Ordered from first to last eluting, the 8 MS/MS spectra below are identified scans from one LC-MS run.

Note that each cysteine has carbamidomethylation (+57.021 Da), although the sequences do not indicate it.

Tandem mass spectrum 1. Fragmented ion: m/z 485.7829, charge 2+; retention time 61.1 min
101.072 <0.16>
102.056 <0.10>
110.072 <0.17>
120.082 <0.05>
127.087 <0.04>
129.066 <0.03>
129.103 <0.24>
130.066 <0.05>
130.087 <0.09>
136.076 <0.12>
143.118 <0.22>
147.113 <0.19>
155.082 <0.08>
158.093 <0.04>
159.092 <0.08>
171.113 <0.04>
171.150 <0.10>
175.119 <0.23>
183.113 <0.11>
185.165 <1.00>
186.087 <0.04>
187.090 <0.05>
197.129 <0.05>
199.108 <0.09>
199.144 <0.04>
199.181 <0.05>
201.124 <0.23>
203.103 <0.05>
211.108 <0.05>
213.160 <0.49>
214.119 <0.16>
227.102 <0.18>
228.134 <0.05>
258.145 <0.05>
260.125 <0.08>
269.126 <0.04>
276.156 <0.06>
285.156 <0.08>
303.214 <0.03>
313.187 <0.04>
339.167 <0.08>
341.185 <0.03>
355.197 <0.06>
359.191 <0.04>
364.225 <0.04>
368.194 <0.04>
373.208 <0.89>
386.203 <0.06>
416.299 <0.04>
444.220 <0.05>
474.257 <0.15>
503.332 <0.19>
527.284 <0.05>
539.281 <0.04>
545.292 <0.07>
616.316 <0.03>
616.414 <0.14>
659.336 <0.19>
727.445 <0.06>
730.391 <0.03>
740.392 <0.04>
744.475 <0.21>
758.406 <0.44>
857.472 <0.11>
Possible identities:
1. IVVNATPEK (99%)
Modified residues: none
Peak assignments:
101.072 <0.16> (?)
102.056 <0.10> (Imm-E)
110.072 <0.17> (?)
120.082 <0.05> (?)
127.087 <0.04> (?)
129.066 <0.03> (?)
129.103 <0.24> (y1-H2O)
130.066 <0.05> (?)
130.087 <0.09> (y1-NH3)
136.076 <0.12> (?)
143.118 <0.22> (?)
147.113 <0.19> (y1)
155.082 <0.08> (?)
158.093 <0.04> (int(NA-CO))
159.092 <0.08> (?)
171.113 <0.04> (int(TP-CO))
171.150 <0.10> (int(VV-CO))
175.119 <0.23> (?)
183.113 <0.11> (?)
185.165 <1.00> (a2)
186.087 <0.04> (int(NA))
187.090 <0.05> (?)
197.129 <0.05> (?)
199.108 <0.09> (int(TP))
199.144 <0.04> (int(VV))
199.181 <0.05> (?)
201.124 <0.23> (?)
203.103 <0.05> (?)
211.108 <0.05> (?)
213.160 <0.49> (b2)
214.119 <0.16> (int(VN))
227.102 <0.18> (int(PE))
228.134 <0.05> (?)
258.145 <0.05> (y2-H2O)
260.125 <0.08> (?)
269.126 <0.04> (?)
276.156 <0.06> (y2)
285.156 <0.08> (int(VNA))
303.214 <0.03> (?)
313.187 <0.04> (int(VVN))
339.167 <0.08> (?)
341.185 <0.03> (?)
355.197 <0.06> (y3-H2O)
359.191 <0.04> (?)
364.225 <0.04> (?)
368.194 <0.04> (?)
373.208 <0.89> (y3)
386.203 <0.06> (int(VNAT))
416.299 <0.04> (?)
444.220 <0.05> (?)
474.257 <0.15> (y4)
503.332 <0.19> (?)
527.284 <0.05> (y5-H2O)
539.281 <0.04> (?)
545.292 <0.07> (y5)
616.316 <0.03> (?)
616.414 <0.14> (?)
659.336 <0.19> (y6)
727.445 <0.06> (?)
730.391 <0.03> (?)
740.392 <0.04> (y7-H2O)
744.475 <0.21> (?)
758.406 <0.44> (y7)
857.472 <0.11> (y8)

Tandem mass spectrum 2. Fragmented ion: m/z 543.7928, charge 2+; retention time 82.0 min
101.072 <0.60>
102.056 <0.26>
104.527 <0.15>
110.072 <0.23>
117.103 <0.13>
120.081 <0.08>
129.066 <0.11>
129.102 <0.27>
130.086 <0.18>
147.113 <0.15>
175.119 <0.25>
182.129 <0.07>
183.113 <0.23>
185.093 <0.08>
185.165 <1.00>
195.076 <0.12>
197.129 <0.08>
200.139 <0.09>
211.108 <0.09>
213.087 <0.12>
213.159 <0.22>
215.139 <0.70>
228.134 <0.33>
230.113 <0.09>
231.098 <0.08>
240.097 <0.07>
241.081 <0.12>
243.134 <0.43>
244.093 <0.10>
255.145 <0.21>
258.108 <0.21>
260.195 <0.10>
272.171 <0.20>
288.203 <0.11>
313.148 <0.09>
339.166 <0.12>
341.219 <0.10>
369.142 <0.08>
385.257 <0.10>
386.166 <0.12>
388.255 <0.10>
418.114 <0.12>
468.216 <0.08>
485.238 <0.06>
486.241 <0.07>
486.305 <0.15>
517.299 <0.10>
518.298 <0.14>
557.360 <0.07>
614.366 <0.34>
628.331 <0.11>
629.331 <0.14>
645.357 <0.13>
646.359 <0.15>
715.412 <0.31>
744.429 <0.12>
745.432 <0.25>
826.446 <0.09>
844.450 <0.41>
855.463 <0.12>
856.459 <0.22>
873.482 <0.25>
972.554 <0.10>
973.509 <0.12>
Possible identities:
1. LEETGATLPR (99%)
Modified residues: none
Peak assignments:
101.072 <0.60> (?)
102.056 <0.26> (Imm-E)
104.527 <0.15> (?)
110.072 <0.23> (?)
117.103 <0.13> (?)
120.081 <0.08> (?)
129.066 <0.11> (?)
129.102 <0.27> (?)
130.086 <0.18> (?)
147.113 <0.15> (?)
175.119 <0.25> (y1)
182.129 <0.07> (?)
183.113 <0.23> (?)
185.093 <0.08> (?)
185.165 <1.00> (?)
195.076 <0.12> (?)
197.129 <0.08> (?)
200.139 <0.09> (?)
211.108 <0.09> (?)
213.087 <0.12> (?)
213.159 <0.22> (?)
215.139 <0.70> (a2)
228.134 <0.33> (?)
230.113 <0.09> (int(TGA))
231.098 <0.08> (?)
240.097 <0.07> (?)
241.081 <0.12> (?)
243.134 <0.43> (b2)
244.093 <0.10> (?)
255.145 <0.21> (y2-NH3)
258.108 <0.21> (?)
260.195 <0.10> (?)
272.171 <0.20> (y2)
288.203 <0.11> (?)
313.148 <0.09> (?)
339.166 <0.12> (?)
341.219 <0.10> (?)
369.142 <0.08> (?)
385.257 <0.10> (y3)
386.166 <0.12> (?)
388.255 <0.10> (?)
418.114 <0.12> (?)
468.216 <0.08> (?)
485.238 <0.06> (?)
486.241 <0.07> (?)
486.305 <0.15> (y4)
517.299 <0.10> (?)
518.298 <0.14> (?)
557.360 <0.07> (?)
614.366 <0.34> (y6)
628.331 <0.11> (?)
629.331 <0.14> (?)
645.357 <0.13> (?)
646.359 <0.15> (?)
715.412 <0.31> (y7)
744.429 <0.12> (?)
745.432 <0.25> (?)
826.446 <0.09> (y8-H2O)
844.450 <0.41> (y8)
855.463 <0.12> (?)
856.459 <0.22> (?)
873.482 <0.25> (?)
972.554 <0.10> (?)
973.509 <0.12> (y9)
Further peaks fit a co-eluting peptide: IVQVQEQLK (2+, m/z 542.82): y1 147.113, b2 213.159, y2 260.195, b3 341.219, y3 388.255, y4 517.299, y5 645.357, y6 744.429

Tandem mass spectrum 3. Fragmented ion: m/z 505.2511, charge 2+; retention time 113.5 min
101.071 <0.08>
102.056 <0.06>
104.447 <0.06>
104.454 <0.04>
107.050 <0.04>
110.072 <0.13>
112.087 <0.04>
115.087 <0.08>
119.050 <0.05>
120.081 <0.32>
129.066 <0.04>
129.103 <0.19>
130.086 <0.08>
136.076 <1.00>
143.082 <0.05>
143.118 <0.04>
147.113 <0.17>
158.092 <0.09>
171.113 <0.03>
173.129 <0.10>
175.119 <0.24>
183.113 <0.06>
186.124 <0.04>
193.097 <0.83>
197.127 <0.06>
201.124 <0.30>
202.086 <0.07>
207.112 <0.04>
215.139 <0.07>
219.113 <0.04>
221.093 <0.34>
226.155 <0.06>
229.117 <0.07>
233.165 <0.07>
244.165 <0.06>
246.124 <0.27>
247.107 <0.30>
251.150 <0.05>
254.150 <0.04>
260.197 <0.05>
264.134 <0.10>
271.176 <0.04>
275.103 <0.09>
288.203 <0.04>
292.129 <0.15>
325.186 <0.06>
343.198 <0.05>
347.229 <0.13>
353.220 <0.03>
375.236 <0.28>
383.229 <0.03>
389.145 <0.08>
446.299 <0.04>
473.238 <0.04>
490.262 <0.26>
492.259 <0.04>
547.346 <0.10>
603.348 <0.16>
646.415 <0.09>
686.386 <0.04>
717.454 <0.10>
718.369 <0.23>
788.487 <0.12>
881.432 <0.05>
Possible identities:
1. QYDLDSLR (99%)
Modified residues: none
Peak assignments:
101.071 <0.08> (a1)
102.056 <0.06> (?)
104.447 <0.06> (?)
104.454 <0.04> (?)
107.050 <0.04> (?)
110.072 <0.13> (?)
112.087 <0.04> (Imm-R-NH3)
115.087 <0.08> (?)
119.050 <0.05> (?)
120.081 <0.32> (?)
129.066 <0.04> (?)
129.103 <0.19> (?)
130.086 <0.08> (?)
136.076 <1.00> (Imm-Y)
143.082 <0.05> (?)
143.118 <0.04> (?)
147.113 <0.17> (?)
158.092 <0.09> (y1-NH3)
171.113 <0.03> (?)
173.129 <0.10> (?)
175.119 <0.24> (y1)
183.113 <0.06> (?)
186.124 <0.04> (?)
193.097 <0.83> (?)
197.127 <0.06> (?)
201.124 <0.30> (?)
202.086 <0.07> (?)
207.112 <0.04> (?)
215.139 <0.07> (?)
219.113 <0.04> (?)
221.093 <0.34> (?)
226.155 <0.06> (?)
229.117 <0.07> (?)
233.165 <0.07> (?)
244.165 <0.06> (?)
246.124 <0.27> (?)
247.107 <0.30> (?)
251.150 <0.05> (?)
254.150 <0.04> (?)
260.197 <0.05> (?)
264.134 <0.10> (a2)
271.176 <0.04> (y2-NH3)
275.103 <0.09> (b2-NH3)
288.203 <0.04> (y2)
292.129 <0.15> (b2)
325.186 <0.06> (?)
343.198 <0.05> (?)
347.229 <0.13> (?)
353.220 <0.03> (?)
375.236 <0.28> (y3)
383.229 <0.03> (?)
389.145 <0.08> (b3-H2O)
446.299 <0.04> (?)
473.238 <0.04> (y4-NH3)
490.262 <0.26> (y4)
492.259 <0.04> (?)
547.346 <0.10> (?)
603.348 <0.16> (y5)
646.415 <0.09> (?)
686.386 <0.04> (?)
717.454 <0.10> (?)
718.369 <0.23> (y6)
788.487 <0.12> (?)
881.432 <0.05> (y7)

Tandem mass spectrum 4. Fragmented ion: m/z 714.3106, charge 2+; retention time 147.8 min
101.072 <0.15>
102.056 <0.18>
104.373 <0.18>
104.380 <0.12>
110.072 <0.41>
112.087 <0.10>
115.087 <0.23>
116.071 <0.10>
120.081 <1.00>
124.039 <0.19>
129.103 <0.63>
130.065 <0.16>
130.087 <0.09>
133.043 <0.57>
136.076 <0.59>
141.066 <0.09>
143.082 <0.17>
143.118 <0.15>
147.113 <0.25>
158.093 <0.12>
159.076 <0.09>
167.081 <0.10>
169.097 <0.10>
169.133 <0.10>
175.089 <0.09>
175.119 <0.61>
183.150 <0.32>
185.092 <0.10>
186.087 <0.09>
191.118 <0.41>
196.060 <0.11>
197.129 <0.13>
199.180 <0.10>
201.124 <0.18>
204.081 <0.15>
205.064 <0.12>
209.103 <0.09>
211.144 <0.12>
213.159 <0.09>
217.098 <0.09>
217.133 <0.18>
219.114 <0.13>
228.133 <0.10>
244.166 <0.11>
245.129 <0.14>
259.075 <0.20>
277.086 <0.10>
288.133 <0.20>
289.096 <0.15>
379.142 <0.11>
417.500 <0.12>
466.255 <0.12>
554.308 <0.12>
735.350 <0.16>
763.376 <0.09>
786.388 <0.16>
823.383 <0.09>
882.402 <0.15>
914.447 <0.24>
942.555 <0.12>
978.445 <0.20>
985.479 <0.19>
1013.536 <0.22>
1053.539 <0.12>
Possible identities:
1. AFCAGADLNWM(ox)R (90%)
Modified residues: oxidation on M11
Peak assignments:
101.072 <0.15> (?)
102.056 <0.18> (?)
104.373 <0.18> (?)
104.380 <0.12> (?)
110.072 <0.41> (?)
112.087 <0.10> (Imm-R-NH3)
115.087 <0.23> (?)
116.071 <0.10> (?)
120.081 <1.00> (Imm-F)
124.039 <0.19> (?)
129.103 <0.63> (?)
130.065 <0.16> (?)
130.087 <0.09> (?)
133.043 <0.57> (Imm-C(cam))
136.076 <0.59> (?)
141.066 <0.09> (?)
143.082 <0.17> (?)
143.118 <0.15> (?)
147.113 <0.25> (?)
158.093 <0.12> (y1-NH3)
159.076 <0.09> (?)
167.081 <0.10> (?)
169.097 <0.10> (?)
169.133 <0.10> (?)
175.089 <0.09> (?)
175.119 <0.61> (y1)
183.150 <0.32> (?)
185.092 <0.10> (?)
186.087 <0.09> (?)
191.118 <0.41> (a2)
196.060 <0.11> (?)
197.129 <0.13> (?)
199.180 <0.10> (?)
201.124 <0.18> (?)
204.081 <0.15> (?)
205.064 <0.12> (?)
209.103 <0.09> (?)
211.144 <0.12> (?)
213.159 <0.09> (?)
217.098 <0.09> (?)
217.133 <0.18> (?)
219.114 <0.13> (b2)
228.133 <0.10> (?)
244.166 <0.11> (?)
245.129 <0.14> (?)
259.075 <0.20> (?)
277.086 <0.10> (?)
288.133 <0.20> (?)
289.096 <0.15> (int(CAG))
379.142 <0.11> (b3)
417.500 <0.12> (?)
466.255 <0.12> (?)
554.308 <0.12> (?)
735.350 <0.16> (y5)
763.376 <0.09> (?)
786.388 <0.16> (y6-CH4SO)
823.383 <0.09> (?)
882.402 <0.15> (?)
914.447 <0.24> (y8-CH4SO)
942.555 <0.12> (?)
978.445 <0.20> (y8)
985.479 <0.19> (y9-CH4SO)
1013.536 <0.22> (?)
1053.539 <0.12> (?)

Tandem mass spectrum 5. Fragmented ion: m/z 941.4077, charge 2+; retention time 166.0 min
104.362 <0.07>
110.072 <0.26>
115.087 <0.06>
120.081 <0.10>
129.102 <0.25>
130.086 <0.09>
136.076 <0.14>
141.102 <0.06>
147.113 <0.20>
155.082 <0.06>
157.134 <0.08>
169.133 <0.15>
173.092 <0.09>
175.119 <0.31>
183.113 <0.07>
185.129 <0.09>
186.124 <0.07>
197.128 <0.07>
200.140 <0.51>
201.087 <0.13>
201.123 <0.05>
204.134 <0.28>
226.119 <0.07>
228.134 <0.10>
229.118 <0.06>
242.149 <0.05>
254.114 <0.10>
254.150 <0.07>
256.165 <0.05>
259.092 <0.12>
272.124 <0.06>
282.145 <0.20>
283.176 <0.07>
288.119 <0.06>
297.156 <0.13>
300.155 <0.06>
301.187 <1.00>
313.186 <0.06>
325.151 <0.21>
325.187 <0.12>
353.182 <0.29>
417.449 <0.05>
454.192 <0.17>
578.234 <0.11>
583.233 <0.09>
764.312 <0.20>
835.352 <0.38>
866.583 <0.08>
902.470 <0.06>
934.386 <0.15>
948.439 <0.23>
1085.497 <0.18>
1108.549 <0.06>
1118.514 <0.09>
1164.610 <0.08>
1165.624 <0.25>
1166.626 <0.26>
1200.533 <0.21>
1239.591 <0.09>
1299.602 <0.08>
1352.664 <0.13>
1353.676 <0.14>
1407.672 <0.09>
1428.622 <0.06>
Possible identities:
1. (pyro)-QAAAEEVDHLAWCNER (90%)
Modified residues: cyclisation to pyroglutamate on the N-terminus
Peak assignments:
104.362 <0.07> (?)
110.072 <0.26> (Imm-H)
115.087 <0.06> (?)
120.081 <0.10> (?)
129.102 <0.25> (?)
130.086 <0.09> (?)
136.076 <0.14> (?)
141.102 <0.06> (?)
147.113 <0.20> (?)
155.082 <0.06> (a2)
157.134 <0.08> (?)
169.133 <0.15> (?)
173.092 <0.09> (?)
175.119 <0.31> (y1)
183.113 <0.07> (?)
185.129 <0.09> (?)
186.124 <0.07> (?)
197.128 <0.07> (?)
200.140 <0.51> (?)
201.087 <0.13> (?)
201.123 <0.05> (?)
204.134 <0.28> (?)
226.119 <0.07> (a3)
228.134 <0.10> (?)
229.118 <0.06> (?)
242.149 <0.05> (?)
254.114 <0.10> (b3)
254.150 <0.07> (?)
256.165 <0.05> (?)
259.092 <0.12> (?)
272.124 <0.06> (int(AAE))
282.145 <0.20> (?)
283.176 <0.07> (?)
288.119 <0.06> (?)
297.156 <0.13> (a4)
300.155 <0.06> (?)
301.187 <1.00> (?)
313.186 <0.06> (?)
325.151 <0.21> (b4)
325.187 <0.12> (?)
353.182 <0.29> (?)
417.449 <0.05> (?)
454.192 <0.17> (b5)
578.234 <0.11> (y4)
583.233 <0.09> (b6)
764.312 <0.20> (y5)
835.352 <0.38> (y6)
866.583 <0.08> (?)
902.470 <0.06> (?)
934.386 <0.15> (b9)
948.439 <0.23> (y7)
1085.497 <0.18> (y8)
1108.549 <0.06> (?)
1118.514 <0.09> (b11)
1164.610 <0.08> (?)
1165.624 <0.25> (?)
1166.626 <0.26> (?)
1200.533 <0.21> (y9)
1239.591 <0.09> (?)
1299.602 <0.08> (y10)
1352.664 <0.13> (?)
1353.676 <0.14> (?)
1407.672 <0.09> (?)
1428.622 <0.06> (y11)

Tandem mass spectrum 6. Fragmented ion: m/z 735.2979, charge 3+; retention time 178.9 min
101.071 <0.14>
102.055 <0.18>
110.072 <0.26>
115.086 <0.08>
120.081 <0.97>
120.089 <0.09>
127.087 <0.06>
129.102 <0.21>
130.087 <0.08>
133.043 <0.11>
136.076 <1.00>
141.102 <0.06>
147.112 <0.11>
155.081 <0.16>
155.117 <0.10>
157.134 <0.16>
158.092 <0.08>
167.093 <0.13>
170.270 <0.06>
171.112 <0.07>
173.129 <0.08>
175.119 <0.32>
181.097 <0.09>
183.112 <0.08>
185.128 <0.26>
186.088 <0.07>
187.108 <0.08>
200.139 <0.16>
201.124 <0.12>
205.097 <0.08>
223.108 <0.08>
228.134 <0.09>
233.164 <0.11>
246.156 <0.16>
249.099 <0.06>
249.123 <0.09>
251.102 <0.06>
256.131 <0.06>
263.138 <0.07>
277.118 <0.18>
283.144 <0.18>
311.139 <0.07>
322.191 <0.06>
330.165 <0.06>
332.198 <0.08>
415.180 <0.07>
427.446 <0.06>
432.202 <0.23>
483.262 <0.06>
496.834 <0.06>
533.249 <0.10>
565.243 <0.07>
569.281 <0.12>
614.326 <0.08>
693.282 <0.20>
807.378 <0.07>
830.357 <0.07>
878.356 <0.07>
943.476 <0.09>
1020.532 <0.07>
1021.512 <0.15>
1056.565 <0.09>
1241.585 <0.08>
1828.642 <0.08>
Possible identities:
1. LSYFYFEESCGQCTPCR (90%)
Modified residues: only the fixed ones
Peak assignments:
101.071 <0.14> (Imm-Q)
102.055 <0.18> (Imm-E)
110.072 <0.26> (?)
115.086 <0.08> (?)
120.081 <0.97> (Imm-F)
120.089 <0.09> (?)
127.087 <0.06> (?)
129.102 <0.21> (?)
130.087 <0.08> (?)
133.043 <0.11> (Imm-C(cam))
136.076 <1.00> (Imm-Y)
141.102 <0.06> (?)
147.112 <0.11> (?)
155.081 <0.16> (?)
155.117 <0.10> (?)
157.134 <0.16> (?)
158.092 <0.08> (y1-NH3)
167.093 <0.13> (?)
170.270 <0.06> (?)
171.112 <0.07> (?)
173.129 <0.08> (a2)
175.119 <0.32> (y1)
181.097 <0.09> (?)
183.112 <0.08> (b2-H2O)
185.128 <0.26> (?)
186.088 <0.07> (?)
187.108 <0.08> (?)
200.139 <0.16> (?)
201.124 <0.12> (b2)
205.097 <0.08> (?)
223.108 <0.08> (?)
228.134 <0.09> (?)
233.164 <0.11> (?)
246.156 <0.16> (?)
249.099 <0.06> (?)
249.123 <0.09> (?)
251.102 <0.06> (?)
256.131 <0.06> (?)
263.138 <0.07> (?)
277.118 <0.18> (?)
283.144 <0.18> (?)
311.139 <0.07> (?)
322.191 <0.06> (?)
330.165 <0.06> (?)
332.198 <0.08> (?)
415.180 <0.07> (y3-NH3)
427.446 <0.06> (?)
432.202 <0.23> (y3)
483.262 <0.06> (?)
496.834 <0.06> (?)
533.249 <0.10> (y4)
565.243 <0.07> (?)
569.281 <0.12> (?)
614.326 <0.08> (?)
693.282 <0.20> (y5)
807.378 <0.07> (?)
830.357 <0.07> (?)
878.356 <0.07> (y7)
943.476 <0.09> (?)
1020.532 <0.07> (?)
1021.512 <0.15> (?)
1056.565 <0.09> (?)
1241.585 <0.08> (?)
1828.642 <0.08> (?)

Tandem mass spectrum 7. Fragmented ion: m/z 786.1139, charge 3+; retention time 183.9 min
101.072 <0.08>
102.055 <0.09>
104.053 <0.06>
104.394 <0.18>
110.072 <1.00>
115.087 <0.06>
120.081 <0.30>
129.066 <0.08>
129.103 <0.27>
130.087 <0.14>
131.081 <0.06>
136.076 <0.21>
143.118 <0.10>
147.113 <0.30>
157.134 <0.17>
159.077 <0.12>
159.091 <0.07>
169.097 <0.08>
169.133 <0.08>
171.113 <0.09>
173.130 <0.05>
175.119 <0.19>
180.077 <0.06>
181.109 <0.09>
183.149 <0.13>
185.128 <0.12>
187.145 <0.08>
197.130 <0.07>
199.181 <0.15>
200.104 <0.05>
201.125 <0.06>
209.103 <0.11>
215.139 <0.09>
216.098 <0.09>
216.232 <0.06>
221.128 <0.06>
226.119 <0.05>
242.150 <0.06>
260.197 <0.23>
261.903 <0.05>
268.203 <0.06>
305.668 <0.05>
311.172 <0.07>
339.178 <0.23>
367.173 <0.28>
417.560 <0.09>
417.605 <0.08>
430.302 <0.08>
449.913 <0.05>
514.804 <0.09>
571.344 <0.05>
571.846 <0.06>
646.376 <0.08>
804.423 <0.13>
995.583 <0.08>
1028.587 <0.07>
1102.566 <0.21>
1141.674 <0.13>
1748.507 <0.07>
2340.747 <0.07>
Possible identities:
1. SAAHPLRPVVLIGDNGLTDAVLK (90%)
Modified residues: none
Peak assignments:
101.072 <0.08> (?)
102.055 <0.09> (?)
104.053 <0.06> (?)
104.394 <0.18> (?)
110.072 <1.00> (Imm-H)
115.087 <0.06> (?)
120.081 <0.30> (?)
129.066 <0.08> (?)
129.103 <0.27> (y1-H2O)
130.087 <0.14> (y1-NH3)
131.081 <0.06> (a2)
136.076 <0.21> (?)
143.118 <0.10> (?)
147.113 <0.30> (y1)
157.134 <0.17> (?)
159.077 <0.12> (b2)
159.091 <0.07> (?)
169.097 <0.08> (?)
169.133 <0.08> (?)
171.113 <0.09> (?)
173.130 <0.05> (?)
175.119 <0.19> (?)
180.077 <0.06> (?)
181.109 <0.09> (?)
183.149 <0.13> (?)
185.128 <0.12> (?)
187.145 <0.08> (?)
197.130 <0.07> (?)
199.181 <0.15> (?)
200.104 <0.05> (?)
201.125 <0.06> (?)
209.103 <0.11> (?)
215.139 <0.09> (?)
216.098 <0.09> (?)
216.232 <0.06> (?)
221.128 <0.06> (?)
226.119 <0.05> (?)
242.150 <0.06> (?)
260.197 <0.23> (y2)
261.903 <0.05> (?)
268.203 <0.06> (?)
305.668 <0.05> (?)
311.172 <0.07> (?)
339.178 <0.23> (a4)
367.173 <0.28> (b4)
417.560 <0.09> (?)
417.605 <0.08> (?)
430.302 <0.08> (y4)
449.913 <0.05> (?)
514.804 <0.09> (b10++)
571.344 <0.05> (b11++)
571.846 <0.06> (b11++ M+1)
646.376 <0.08> (y6)
804.423 <0.13> (?)
995.583 <0.08> (y19++)
1028.587 <0.07> (b10)
1102.566 <0.21> (y11)
1141.674 <0.13> (b11)
1748.507 <0.07> (?)
2340.747 <0.07> (?)

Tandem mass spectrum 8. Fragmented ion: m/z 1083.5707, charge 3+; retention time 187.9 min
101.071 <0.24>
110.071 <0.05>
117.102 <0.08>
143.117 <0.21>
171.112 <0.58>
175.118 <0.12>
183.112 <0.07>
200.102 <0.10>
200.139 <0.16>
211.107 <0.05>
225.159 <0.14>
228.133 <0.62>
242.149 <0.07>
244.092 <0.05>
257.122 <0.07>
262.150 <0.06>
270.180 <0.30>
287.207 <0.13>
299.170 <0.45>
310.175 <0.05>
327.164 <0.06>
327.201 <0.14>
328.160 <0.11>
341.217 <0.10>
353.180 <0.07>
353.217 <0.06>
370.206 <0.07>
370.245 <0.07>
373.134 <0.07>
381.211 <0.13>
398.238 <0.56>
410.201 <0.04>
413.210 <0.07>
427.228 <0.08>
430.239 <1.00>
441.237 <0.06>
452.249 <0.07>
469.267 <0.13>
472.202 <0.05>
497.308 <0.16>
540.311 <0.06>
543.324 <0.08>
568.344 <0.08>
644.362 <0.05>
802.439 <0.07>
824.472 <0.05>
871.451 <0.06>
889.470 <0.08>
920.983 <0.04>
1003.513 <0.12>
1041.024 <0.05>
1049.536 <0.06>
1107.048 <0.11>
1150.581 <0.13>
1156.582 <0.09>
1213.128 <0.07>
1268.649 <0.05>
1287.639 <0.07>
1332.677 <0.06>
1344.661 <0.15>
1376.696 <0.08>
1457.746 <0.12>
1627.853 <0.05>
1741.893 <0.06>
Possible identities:
1. VAVQVAQQLVDQEVNGILGHFNSGTTIPASR (99%)
Modified residues: none
Peak assignments:
101.071 <0.24> (Imm-Q)
110.071 <0.05> (Imm-H)
117.102 <0.08> (?)
143.117 <0.21> (a2)
171.112 <0.58> (b2)
175.118 <0.12> (y1)
183.112 <0.07> (?)
200.102 <0.10> (int(AQ))
200.139 <0.16> (int(VQ-CO))
211.107 <0.05> (?)
225.159 <0.14> (?)
228.133 <0.62> (int(VQ))
242.149 <0.07> (int(QL))
244.092 <0.05> (int(DQ))
257.122 <0.07> (int(QQ))
262.150 <0.06> (y2)
270.180 <0.30> (b3)
287.207 <0.13> (?)
299.170 <0.45> (int(AVQ))
310.175 <0.05> (?)
327.164 <0.06> (?)
327.201 <0.14> (int(VQV))
328.160 <0.11> (int(AQQ))
341.217 <0.10> (int(QLV))
353.180 <0.07> (?)
353.217 <0.06> (?)
370.206 <0.07> (int(QQL))
370.245 <0.07> (a4)
373.134 <0.07> (int(DQE))
381.211 <0.13> (b4-NH3)
398.238 <0.56> (b4)
410.201 <0.04> (?)
413.210 <0.07> (y4-NH3)
427.228 <0.08> (int(QVAQ))
430.239 <1.00> (y4)
441.237 <0.06> (?)
452.249 <0.07> (?)
469.267 <0.13> (?)
472.202 <0.05> (int(VDQE))
497.308 <0.16> (b5)
540.311 <0.06> (?)
543.324 <0.08> (y5)
568.344 <0.08> (b6)
644.362 <0.05> (?)
802.439 <0.07> (y8)
824.472 <0.05> (?)
871.451 <0.06> (y17++)
889.470 <0.08> (y9)
920.983 <0.04> (y18++)
1003.513 <0.12> (y10)
1041.024 <0.05> (y20-NH3++)
1049.536 <0.06> (y20++)
1107.048 <0.11> (y21++)
1150.581 <0.13> (y11)
1156.582 <0.09> (y22++)
1213.128 <0.07> (y23++)
1268.649 <0.05> (y24-NH3++)
1287.639 <0.07> (y12)
1332.677 <0.06> (y25-NH3++)
1344.661 <0.15> (y13)
1376.696 <0.08> (y26++)
1457.746 <0.12> (y14)
1627.853 <0.05> (y16)
1741.893 <0.06> (y17)

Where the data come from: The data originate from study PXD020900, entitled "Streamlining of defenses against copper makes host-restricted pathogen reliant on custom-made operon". The sample is from Bordetella bronchiseptica. The sample: material: cells; medium: Stainer-Scholte medium. Cleaved with trypsin. The data come from Q Exactive.